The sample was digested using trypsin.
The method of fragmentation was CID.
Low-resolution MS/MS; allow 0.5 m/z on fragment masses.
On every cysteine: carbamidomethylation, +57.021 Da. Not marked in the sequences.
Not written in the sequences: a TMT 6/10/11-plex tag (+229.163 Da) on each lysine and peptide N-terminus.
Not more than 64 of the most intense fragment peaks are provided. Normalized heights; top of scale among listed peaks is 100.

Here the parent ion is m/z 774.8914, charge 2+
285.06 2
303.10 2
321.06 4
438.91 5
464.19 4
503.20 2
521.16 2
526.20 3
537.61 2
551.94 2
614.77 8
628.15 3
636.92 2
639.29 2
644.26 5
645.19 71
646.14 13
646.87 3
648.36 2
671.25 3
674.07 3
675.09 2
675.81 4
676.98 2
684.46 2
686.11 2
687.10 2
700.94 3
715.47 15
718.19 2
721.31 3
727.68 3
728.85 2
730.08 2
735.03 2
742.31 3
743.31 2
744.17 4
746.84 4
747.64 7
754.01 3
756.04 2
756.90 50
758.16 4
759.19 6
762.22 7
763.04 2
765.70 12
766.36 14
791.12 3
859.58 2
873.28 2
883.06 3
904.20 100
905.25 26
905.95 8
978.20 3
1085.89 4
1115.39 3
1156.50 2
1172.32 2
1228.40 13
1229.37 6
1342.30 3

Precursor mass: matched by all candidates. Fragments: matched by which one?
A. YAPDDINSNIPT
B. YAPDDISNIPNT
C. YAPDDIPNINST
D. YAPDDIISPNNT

C fits best. Ion matches (b and y): 8 for A, 8 for B, 12 for C and 8 for D.

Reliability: 0.99
Peak assignments: 303.10 y_3-H2O, 321.06 y_3, 464.19 b_2, 628.15 y_6-NH3, 645.19 y_6, 646.14 y_6 13C, 648.36 a_4, 758.16 y_7, 765.70 precursor-H2O^2+, 791.12 b_5, 873.28 y_8, 904.20 b_6, 905.25 b_6 13C, 1115.39 b_8, 1156.50 y_11, 1228.40 b_9, 1229.37 b_9 13C